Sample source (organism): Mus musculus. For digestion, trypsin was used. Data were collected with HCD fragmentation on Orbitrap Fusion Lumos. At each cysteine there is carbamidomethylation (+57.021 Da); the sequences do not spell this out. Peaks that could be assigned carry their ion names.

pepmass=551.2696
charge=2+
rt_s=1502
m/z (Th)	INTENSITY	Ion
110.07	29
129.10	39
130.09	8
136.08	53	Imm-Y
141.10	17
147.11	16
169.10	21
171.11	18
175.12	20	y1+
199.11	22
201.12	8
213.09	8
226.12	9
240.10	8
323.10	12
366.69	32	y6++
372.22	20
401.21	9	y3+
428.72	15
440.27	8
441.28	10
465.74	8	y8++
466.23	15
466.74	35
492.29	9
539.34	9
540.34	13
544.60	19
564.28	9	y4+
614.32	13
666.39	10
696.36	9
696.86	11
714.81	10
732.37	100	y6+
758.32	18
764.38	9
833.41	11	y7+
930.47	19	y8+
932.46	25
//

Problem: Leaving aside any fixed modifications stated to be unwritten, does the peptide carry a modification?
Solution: No modification to report.

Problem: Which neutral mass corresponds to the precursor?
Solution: 1100.525 Da = 2 × (m/z − 1.00728).

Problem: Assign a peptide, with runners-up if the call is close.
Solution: GNPTPAYPER
Confidence: 99%

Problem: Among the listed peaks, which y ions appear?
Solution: y1, y3, y4, y6, y7 and y8.

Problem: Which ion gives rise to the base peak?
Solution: The identity of the m/z 732.37 peak is y6+: the last 6 residues (PAYPER), charge 1+.

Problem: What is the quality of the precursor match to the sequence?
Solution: -0.4 ppm, based on a calculated m/z of 551.2698.